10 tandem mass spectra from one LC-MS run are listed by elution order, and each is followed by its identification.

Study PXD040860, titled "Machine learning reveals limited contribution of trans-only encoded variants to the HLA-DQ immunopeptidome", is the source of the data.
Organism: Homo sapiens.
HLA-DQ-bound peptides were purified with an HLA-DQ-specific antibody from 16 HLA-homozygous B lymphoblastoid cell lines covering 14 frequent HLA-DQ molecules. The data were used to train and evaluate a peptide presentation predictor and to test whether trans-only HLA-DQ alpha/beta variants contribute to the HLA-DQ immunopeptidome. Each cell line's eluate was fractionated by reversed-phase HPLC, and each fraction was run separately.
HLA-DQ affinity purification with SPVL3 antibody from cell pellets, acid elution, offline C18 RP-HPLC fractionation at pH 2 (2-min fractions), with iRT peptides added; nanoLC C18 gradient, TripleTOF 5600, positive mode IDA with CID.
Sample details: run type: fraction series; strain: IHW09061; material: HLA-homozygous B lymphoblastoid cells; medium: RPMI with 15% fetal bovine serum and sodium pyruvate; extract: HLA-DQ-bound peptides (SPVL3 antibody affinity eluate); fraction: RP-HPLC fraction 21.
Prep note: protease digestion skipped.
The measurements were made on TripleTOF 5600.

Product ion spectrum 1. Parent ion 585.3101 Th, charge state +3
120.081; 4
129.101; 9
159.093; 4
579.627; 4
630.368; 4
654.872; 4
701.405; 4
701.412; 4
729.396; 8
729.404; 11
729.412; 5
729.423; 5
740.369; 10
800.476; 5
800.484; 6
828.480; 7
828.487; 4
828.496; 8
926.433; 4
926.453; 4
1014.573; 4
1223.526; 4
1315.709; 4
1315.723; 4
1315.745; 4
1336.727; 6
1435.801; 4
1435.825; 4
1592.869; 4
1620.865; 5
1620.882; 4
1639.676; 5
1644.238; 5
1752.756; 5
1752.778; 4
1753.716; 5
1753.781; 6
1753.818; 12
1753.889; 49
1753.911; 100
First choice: SGPRIFAVWKGHVGQD
Reliability: high, 90%
Alternatives: none
Peak annotations:
120.081; 4 = F immonium
129.101; 9 = unknown
159.093; 4 = W immonium
579.627; 4 = precursor-NH3+++
630.368; 4 = unknown
654.872; 4 = unknown
701.405; 4 = unknown
701.412; 4 = a_7
729.396; 8 = unknown
729.404; 11 = b_7
729.412; 5 = unknown
729.423; 5 = unknown
740.369; 10 = y_7
800.476; 5 = unknown
800.484; 6 = a_8
828.480; 7 = b_8
828.487; 4 = unknown
828.496; 8 = unknown
926.433; 4 = unknown
926.453; 4 = y_8
1014.573; 4 = b_9
1223.526; 4 = unknown
1315.709; 4 = unknown
1315.723; 4 = unknown
1315.745; 4 = unknown
1336.727; 6 = b_12
1435.801; 4 = b_13
1435.825; 4 = unknown
1592.869; 4 = y_14-NH3
1620.865; 5 = unknown
1620.882; 4 = b_15
1639.676; 5 = unknown
1644.238; 5 = unknown
1752.756; 5 = unknown
1752.778; 4 = unknown
1753.716; 5 = unknown
1753.781; 6 = unknown
1753.818; 12 = unknown
1753.889; 49 = unknown
1753.911; 100 = precursor

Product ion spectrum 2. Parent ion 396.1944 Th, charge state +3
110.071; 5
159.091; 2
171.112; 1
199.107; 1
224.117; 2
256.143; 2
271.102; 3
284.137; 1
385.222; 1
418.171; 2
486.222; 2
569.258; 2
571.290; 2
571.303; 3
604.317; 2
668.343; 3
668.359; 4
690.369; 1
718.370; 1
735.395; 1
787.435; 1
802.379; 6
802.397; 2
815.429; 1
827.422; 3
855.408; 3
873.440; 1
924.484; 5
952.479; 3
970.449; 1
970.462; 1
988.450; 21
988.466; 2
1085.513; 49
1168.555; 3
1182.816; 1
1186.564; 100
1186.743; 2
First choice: TPWLRDFHD
Reliability: very high, 99%
Alternatives: none
Peak annotations:
110.071; 5 = H immonium
159.091; 2 = W immonium
171.112; 1 = a_2
199.107; 1 = b_2
224.117; 2 = unknown
256.143; 2 = unknown
271.102; 3 = y_2
284.137; 1 = unknown
385.222; 1 = internal LRD
418.171; 2 = y_3
486.222; 2 = y_7-NH3++
569.258; 2 = unknown
571.290; 2 = unknown
571.303; 3 = internal WLRD
604.317; 2 = unknown
668.343; 3 = internal PWLRD
668.359; 4 = unknown
690.369; 1 = unknown
718.370; 1 = unknown
735.395; 1 = unknown
787.435; 1 = unknown
802.379; 6 = y_6
802.397; 2 = unknown
815.429; 1 = unknown
827.422; 3 = unknown
855.408; 3 = unknown
873.440; 1 = unknown
924.484; 5 = unknown
952.479; 3 = unknown
970.449; 1 = y_7-H2O
970.462; 1 = unknown
988.450; 21 = unknown
988.466; 2 = y_7
1085.513; 49 = y_8
1168.555; 3 = unknown
1182.816; 1 = unknown
1186.564; 100 = precursor
1186.743; 2 = unknown

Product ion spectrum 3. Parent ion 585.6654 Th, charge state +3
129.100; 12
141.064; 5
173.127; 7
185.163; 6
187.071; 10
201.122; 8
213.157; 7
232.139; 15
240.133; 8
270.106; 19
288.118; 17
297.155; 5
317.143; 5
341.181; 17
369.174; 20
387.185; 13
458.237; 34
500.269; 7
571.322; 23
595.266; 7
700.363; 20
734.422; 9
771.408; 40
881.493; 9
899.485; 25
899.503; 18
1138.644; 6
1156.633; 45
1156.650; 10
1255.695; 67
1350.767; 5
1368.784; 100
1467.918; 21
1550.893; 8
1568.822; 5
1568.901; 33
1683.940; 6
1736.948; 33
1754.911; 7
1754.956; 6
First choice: ADTVIVGTVKAELPEGR
Reliability: very high, 99%
Alternatives: none
Peak annotations:
129.100; 12 = unknown
141.064; 5 = unknown
173.127; 7 = internal TV-CO
185.163; 6 = internal VI-CO
187.071; 10 = b_2
201.122; 8 = internal TV
213.157; 7 = internal VI
232.139; 15 = y_2
240.133; 8 = unknown
270.106; 19 = b_3-H2O
288.118; 17 = b_3
297.155; 5 = unknown
317.143; 5 = unknown
341.181; 17 = unknown
369.174; 20 = b_4-H2O
387.185; 13 = b_4
458.237; 34 = y_4
500.269; 7 = b_5
571.322; 23 = y_5
595.266; 7 = unknown
700.363; 20 = y_6
734.422; 9 = y_14++
771.408; 40 = y_7
881.493; 9 = y_8-H2O
899.485; 25 = unknown
899.503; 18 = y_8
1138.644; 6 = y_11-H2O
1156.633; 45 = y_11
1156.650; 10 = unknown
1255.695; 67 = y_12
1350.767; 5 = y_13-H2O
1368.784; 100 = y_13
1467.918; 21 = unknown
1550.893; 8 = y_15-H2O
1568.822; 5 = unknown
1568.901; 33 = y_15
1683.940; 6 = y_16
1736.948; 33 = unknown
1754.911; 7 = unknown
1754.956; 6 = precursor

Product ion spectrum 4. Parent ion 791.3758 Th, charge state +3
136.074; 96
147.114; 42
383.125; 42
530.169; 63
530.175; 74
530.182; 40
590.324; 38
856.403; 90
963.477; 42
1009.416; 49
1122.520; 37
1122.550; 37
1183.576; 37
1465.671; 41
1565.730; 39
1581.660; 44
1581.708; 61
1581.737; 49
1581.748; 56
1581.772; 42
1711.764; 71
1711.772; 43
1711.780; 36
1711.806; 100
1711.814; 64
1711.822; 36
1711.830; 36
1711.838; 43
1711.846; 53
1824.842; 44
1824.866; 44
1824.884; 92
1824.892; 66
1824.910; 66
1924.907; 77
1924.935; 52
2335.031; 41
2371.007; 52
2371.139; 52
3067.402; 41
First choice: ESDDTLEENRGYMEIEQSVK
Reliability: high, 90%
Alternatives: none
Peak annotations:
136.074; 96 = Y immonium
147.114; 42 = y_1
383.125; 42 = unknown
530.169; 63 = unknown
530.175; 74 = b_5-H2O
530.182; 40 = unknown
590.324; 38 = y_5
856.403; 90 = y_14++
963.477; 42 = y_8
1009.416; 49 = unknown
1122.520; 37 = unknown
1122.550; 37 = unknown
1183.576; 37 = y_10
1465.671; 41 = unknown
1565.730; 39 = y_13-NH3
1581.660; 44 = unknown
1581.708; 61 = unknown
1581.737; 49 = unknown
1581.748; 56 = unknown
1581.772; 42 = unknown
1711.764; 71 = unknown
1711.772; 43 = unknown
1711.780; 36 = unknown
1711.806; 100 = y_14
1711.814; 64 = unknown
1711.822; 36 = unknown
1711.830; 36 = unknown
1711.838; 43 = unknown
1711.846; 53 = unknown
1824.842; 44 = unknown
1824.866; 44 = unknown
1824.884; 92 = y_15
1824.892; 66 = unknown
1824.910; 66 = unknown
1924.907; 77 = unknown
1924.935; 52 = unknown
2335.031; 41 = unknown
2371.007; 52 = unknown
2371.139; 52 = unknown
3067.402; 41 = unknown

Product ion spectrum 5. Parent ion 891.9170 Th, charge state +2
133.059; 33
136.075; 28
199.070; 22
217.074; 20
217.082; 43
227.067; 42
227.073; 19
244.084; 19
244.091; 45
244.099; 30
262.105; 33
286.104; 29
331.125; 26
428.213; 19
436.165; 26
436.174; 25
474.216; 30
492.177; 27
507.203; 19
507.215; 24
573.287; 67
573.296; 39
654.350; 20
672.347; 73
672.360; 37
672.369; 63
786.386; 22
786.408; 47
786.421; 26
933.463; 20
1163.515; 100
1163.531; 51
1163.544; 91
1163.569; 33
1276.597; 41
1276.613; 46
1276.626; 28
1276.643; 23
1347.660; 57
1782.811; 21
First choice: KETDVVNFDDIASSEN
Reliability: very high, 99%
Alternatives: none
Peak annotations:
133.059; 33 = y_1
136.075; 28 = unknown
199.070; 22 = internal TD-H2O
217.074; 20 = unknown
217.082; 43 = internal TD
227.067; 42 = unknown
227.073; 19 = unknown
244.084; 19 = unknown
244.091; 45 = y_2-H2O
244.099; 30 = unknown
262.105; 33 = y_2
286.104; 29 = unknown
331.125; 26 = y_3-H2O
428.213; 19 = internal DVVN
436.165; 26 = y_4
436.174; 25 = unknown
474.216; 30 = b_4
492.177; 27 = internal NFDD
507.203; 19 = y_5
507.215; 24 = unknown
573.287; 67 = b_5
573.296; 39 = unknown
654.350; 20 = b_6-H2O
672.347; 73 = unknown
672.360; 37 = b_6
672.369; 63 = unknown
786.386; 22 = unknown
786.408; 47 = b_7
786.421; 26 = unknown
933.463; 20 = b_8
1163.515; 100 = b_10
1163.531; 51 = unknown
1163.544; 91 = unknown
1163.569; 33 = unknown
1276.597; 41 = unknown
1276.613; 46 = b_11
1276.626; 28 = unknown
1276.643; 23 = unknown
1347.660; 57 = b_12
1782.811; 21 = precursor

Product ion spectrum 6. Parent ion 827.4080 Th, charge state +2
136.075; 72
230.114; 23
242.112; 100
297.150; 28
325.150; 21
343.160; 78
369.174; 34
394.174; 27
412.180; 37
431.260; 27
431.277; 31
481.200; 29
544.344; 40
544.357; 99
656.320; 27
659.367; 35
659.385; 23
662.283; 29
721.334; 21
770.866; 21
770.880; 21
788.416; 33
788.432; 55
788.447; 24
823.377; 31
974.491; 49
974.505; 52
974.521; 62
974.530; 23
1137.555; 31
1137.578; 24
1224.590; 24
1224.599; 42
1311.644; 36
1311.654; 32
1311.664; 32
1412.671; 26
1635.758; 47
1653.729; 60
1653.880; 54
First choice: (ac)-AAGTSSYWEDLRKQ
Reliability: very high, 99%
Alternatives: none
Peak annotations:
136.075; 72 = Y immonium
230.114; 23 = internal AGT
242.112; 100 = b_3
297.150; 28 = unknown
325.150; 21 = b_4-H2O
343.160; 78 = b_4
369.174; 34 = unknown
394.174; 27 = unknown
412.180; 37 = b_5-H2O
431.260; 27 = unknown
431.277; 31 = y_3
481.200; 29 = unknown
544.344; 40 = unknown
544.357; 99 = y_4
656.320; 27 = y_10++
659.367; 35 = unknown
659.385; 23 = y_5
662.283; 29 = b_7-H2O
721.334; 21 = unknown
770.866; 21 = unknown
770.880; 21 = y_13++
788.416; 33 = unknown
788.432; 55 = y_6
788.447; 24 = unknown
823.377; 31 = unknown
974.491; 49 = unknown
974.505; 52 = y_7
974.521; 62 = unknown
974.530; 23 = unknown
1137.555; 31 = unknown
1137.578; 24 = y_8
1224.590; 24 = unknown
1224.599; 42 = y_9
1311.644; 36 = y_10
1311.654; 32 = unknown
1311.664; 32 = unknown
1412.671; 26 = y_11
1635.758; 47 = unknown
1653.729; 60 = unknown
1653.880; 54 = unknown

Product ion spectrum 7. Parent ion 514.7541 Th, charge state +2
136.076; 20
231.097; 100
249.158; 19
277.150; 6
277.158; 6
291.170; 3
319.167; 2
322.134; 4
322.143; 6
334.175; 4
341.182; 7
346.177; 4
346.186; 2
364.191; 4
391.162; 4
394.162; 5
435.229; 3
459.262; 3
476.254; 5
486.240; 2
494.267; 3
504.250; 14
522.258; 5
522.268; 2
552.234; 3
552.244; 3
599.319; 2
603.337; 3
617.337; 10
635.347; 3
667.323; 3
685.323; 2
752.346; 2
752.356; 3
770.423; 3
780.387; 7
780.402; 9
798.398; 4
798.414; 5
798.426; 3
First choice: LYSITGYPD
Reliability: very high, 99%
Alternatives: none
Peak annotations:
136.076; 20 = Y immonium
231.097; 100 = y_2
249.158; 19 = a_2
277.150; 6 = unknown
277.158; 6 = b_2
291.170; 3 = unknown
319.167; 2 = unknown
322.134; 4 = unknown
322.143; 6 = internal TGY
334.175; 4 = unknown
341.182; 7 = unknown
346.177; 4 = b_3-H2O
346.186; 2 = unknown
364.191; 4 = b_3
391.162; 4 = unknown
394.162; 5 = y_3
435.229; 3 = internal ITGY
459.262; 3 = b_4-H2O
476.254; 5 = unknown
486.240; 2 = unknown
494.267; 3 = unknown
504.250; 14 = unknown
522.258; 5 = unknown
522.268; 2 = unknown
552.234; 3 = y_5
552.244; 3 = unknown
599.319; 2 = unknown
603.337; 3 = unknown
617.337; 10 = b_6-H2O
635.347; 3 = b_6
667.323; 3 = unknown
685.323; 2 = unknown
752.346; 2 = y_7
752.356; 3 = unknown
770.423; 3 = a_7
780.387; 7 = b_7-H2O
780.402; 9 = unknown
798.398; 4 = b_7
798.414; 5 = unknown
798.426; 3 = unknown

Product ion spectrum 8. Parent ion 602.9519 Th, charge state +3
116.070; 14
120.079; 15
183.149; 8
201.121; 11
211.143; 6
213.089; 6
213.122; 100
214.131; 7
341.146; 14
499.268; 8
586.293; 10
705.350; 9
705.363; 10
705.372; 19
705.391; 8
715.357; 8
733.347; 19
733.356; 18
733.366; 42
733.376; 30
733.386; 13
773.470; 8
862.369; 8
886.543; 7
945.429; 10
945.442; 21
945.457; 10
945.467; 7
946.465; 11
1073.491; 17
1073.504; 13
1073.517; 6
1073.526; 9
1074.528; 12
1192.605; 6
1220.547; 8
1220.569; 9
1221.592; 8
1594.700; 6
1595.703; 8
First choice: DLNRSFPDQFSTGEPP
Reliability: very high, 99%
Alternatives: none
Peak annotations:
116.070; 14 = y_1
120.079; 15 = F immonium
183.149; 8 = unknown
201.121; 11 = a_2
211.143; 6 = unknown
213.089; 6 = internal PD
213.122; 100 = y_2
214.131; 7 = unknown
341.146; 14 = internal PDQ
499.268; 8 = b_4
586.293; 10 = b_5
705.350; 9 = unknown
705.363; 10 = unknown
705.372; 19 = a_6
705.391; 8 = unknown
715.357; 8 = b_6-H2O
733.347; 19 = b_13++
733.356; 18 = unknown
733.366; 42 = b_6
733.376; 30 = unknown
733.386; 13 = unknown
773.470; 8 = unknown
862.369; 8 = y_8
886.543; 7 = unknown
945.429; 10 = unknown
945.442; 21 = b_8
945.457; 10 = unknown
945.467; 7 = unknown
946.465; 11 = unknown
1073.491; 17 = unknown
1073.504; 13 = b_9
1073.517; 6 = unknown
1073.526; 9 = unknown
1074.528; 12 = unknown
1192.605; 6 = unknown
1220.547; 8 = unknown
1220.569; 9 = b_10
1221.592; 8 = b_10 isotope
1594.700; 6 = b_14
1595.703; 8 = b_14 isotope

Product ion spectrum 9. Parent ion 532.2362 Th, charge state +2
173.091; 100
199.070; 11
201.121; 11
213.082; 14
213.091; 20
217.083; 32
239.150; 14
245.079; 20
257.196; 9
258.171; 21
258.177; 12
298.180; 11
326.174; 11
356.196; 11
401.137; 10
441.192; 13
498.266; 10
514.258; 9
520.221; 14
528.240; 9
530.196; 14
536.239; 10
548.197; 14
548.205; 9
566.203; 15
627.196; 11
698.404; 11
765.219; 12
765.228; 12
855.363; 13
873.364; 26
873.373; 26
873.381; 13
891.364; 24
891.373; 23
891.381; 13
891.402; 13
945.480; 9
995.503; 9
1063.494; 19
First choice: DESSFPDIPG
Reliability: high, 90%
Alternatives: none
Peak annotations:
173.091; 100 = y_2
199.070; 11 = unknown
201.121; 11 = unknown
213.082; 14 = unknown
213.091; 20 = unknown
217.083; 32 = a_2
239.150; 14 = unknown
245.079; 20 = b_2
257.196; 9 = unknown
258.171; 21 = unknown
258.177; 12 = unknown
298.180; 11 = unknown
326.174; 11 = internal PDI
356.196; 11 = unknown
401.137; 10 = b_4-H2O
441.192; 13 = unknown
498.266; 10 = y_5
514.258; 9 = unknown
520.221; 14 = unknown
528.240; 9 = unknown
530.196; 14 = unknown
536.239; 10 = unknown
548.197; 14 = b_5-H2O
548.205; 9 = unknown
566.203; 15 = b_5
627.196; 11 = unknown
698.404; 11 = unknown
765.219; 12 = unknown
765.228; 12 = unknown
855.363; 13 = unknown
873.364; 26 = b_8-H2O
873.373; 26 = unknown
873.381; 13 = unknown
891.364; 24 = unknown
891.373; 23 = b_8
891.381; 13 = unknown
891.402; 13 = unknown
945.480; 9 = unknown
995.503; 9 = unknown
1063.494; 19 = unknown

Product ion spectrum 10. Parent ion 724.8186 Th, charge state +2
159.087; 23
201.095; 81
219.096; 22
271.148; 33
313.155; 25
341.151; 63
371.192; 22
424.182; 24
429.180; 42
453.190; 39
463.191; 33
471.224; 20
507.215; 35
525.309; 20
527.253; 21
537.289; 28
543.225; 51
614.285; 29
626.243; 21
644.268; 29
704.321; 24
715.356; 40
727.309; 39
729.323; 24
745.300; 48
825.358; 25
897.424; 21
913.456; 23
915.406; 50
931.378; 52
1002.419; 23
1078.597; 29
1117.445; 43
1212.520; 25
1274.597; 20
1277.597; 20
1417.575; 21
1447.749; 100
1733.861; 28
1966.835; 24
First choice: SDPENTTWADIEA
Reliability: very high, 99%
Alternatives: none
Peak annotations:
159.087; 23 = unknown
201.095; 81 = unknown
219.096; 22 = y_2
271.148; 33 = unknown
313.155; 25 = unknown
341.151; 63 = internal PEN
371.192; 22 = unknown
424.182; 24 = unknown
429.180; 42 = unknown
453.190; 39 = unknown
463.191; 33 = unknown
471.224; 20 = unknown
507.215; 35 = unknown
525.309; 20 = unknown
527.253; 21 = unknown
537.289; 28 = unknown
543.225; 51 = unknown
614.285; 29 = unknown
626.243; 21 = b_6-H2O
644.268; 29 = b_6
704.321; 24 = y_6
715.356; 40 = unknown
727.309; 39 = b_7-H2O
729.323; 24 = internal PENTTW
745.300; 48 = b_7
825.358; 25 = unknown
897.424; 21 = unknown
913.456; 23 = unknown
915.406; 50 = unknown
931.378; 52 = b_8
1002.419; 23 = b_9
1078.597; 29 = unknown
1117.445; 43 = b_10
1212.520; 25 = b_11-H2O
1274.597; 20 = unknown
1277.597; 20 = unknown
1417.575; 21 = unknown
1447.749; 100 = unknown
1733.861; 28 = unknown
1966.835; 24 = unknown